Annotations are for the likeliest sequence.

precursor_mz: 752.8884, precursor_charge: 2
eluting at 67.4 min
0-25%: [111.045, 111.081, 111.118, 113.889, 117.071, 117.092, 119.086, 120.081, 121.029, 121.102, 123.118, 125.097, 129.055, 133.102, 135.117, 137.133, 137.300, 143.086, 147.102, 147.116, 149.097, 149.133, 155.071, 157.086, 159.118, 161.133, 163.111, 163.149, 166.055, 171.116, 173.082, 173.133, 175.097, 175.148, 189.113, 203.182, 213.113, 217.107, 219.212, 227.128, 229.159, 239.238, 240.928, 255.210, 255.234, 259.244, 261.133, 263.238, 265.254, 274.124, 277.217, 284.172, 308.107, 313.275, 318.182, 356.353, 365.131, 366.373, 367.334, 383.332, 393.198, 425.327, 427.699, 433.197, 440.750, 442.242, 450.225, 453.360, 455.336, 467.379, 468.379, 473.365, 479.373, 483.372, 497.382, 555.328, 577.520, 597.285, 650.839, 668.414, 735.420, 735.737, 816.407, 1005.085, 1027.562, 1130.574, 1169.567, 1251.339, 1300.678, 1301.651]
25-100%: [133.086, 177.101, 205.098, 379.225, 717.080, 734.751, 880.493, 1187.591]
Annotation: 284.172 (y2) | 442.242 (y4) | 555.328 (y5) | 668.414 (y6) | 880.493 (y8) | 440.750 (y8 2+) | 1027.562 (y9) | 1187.591 (y10) | 1300.678 (y11) | 650.839 (y11 2+) | 205.098 (b2) | 318.182 (b3) | 177.101 (a2) | 120.081 (F immonium)
Top hit: FGLC[+57.0215]FPDIIGTHK
Probability: 75%
Other candidates: something else [25%]
Neutral mass: 1503.762 Da

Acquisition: Source organism: Homo sapiens. The fragments were produced by HCD.